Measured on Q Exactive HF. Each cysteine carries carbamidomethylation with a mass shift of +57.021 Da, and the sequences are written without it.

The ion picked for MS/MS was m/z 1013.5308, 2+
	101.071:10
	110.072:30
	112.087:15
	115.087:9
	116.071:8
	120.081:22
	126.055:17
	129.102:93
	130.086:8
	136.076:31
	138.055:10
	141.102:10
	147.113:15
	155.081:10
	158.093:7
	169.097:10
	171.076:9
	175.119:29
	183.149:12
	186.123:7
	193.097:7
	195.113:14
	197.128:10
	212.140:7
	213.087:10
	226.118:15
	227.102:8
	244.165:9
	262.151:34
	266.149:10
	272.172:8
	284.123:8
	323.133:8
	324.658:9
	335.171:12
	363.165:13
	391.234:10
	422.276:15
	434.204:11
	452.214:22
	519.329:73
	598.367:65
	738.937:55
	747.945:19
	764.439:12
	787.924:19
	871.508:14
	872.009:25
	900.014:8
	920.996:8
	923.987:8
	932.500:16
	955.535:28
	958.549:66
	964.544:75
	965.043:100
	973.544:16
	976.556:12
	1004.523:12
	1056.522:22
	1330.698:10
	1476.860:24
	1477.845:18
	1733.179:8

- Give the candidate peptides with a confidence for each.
  EGPPAPPPVKPPPS(+79.97)PVNIR
Estimated probability: 99%
Also possible: none close

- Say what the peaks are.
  {"965.043": "parent-H3PO4^2+ isotope", "964.544": "parent-H3PO4^2+", "519.329": "int. PPPVK", "958.549": "y9-H3PO4", "598.367": "y5", "738.937": "y14-H3PO4^2+", "175.119": "y1", "872.009": "y17-H3PO4^2+ isotope", "1476.860": "y14-H3PO4", "452.214": "b5", "1056.522": "y9", "787.924": "y14^2+", "1477.845": "y14-H3PO4 isotope", "422.276": "int. PPVK", "112.087": "immonium R-NH3", "871.508": "y17-H3PO4^2+", "363.165": "b4-H2O", "1004.523": "parent-H2O^2+", "764.439": "y7-H3PO4", "434.204": "b5-H2O", "391.234": "int. PPPV", "266.149": "int. PPA", "284.123": "b3", "900.014": "y18-H3PO4^2+", "158.093": "y1-NH3"}

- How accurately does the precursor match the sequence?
  The error is +1.1 ppm, given a calculated m/z of 1013.5297.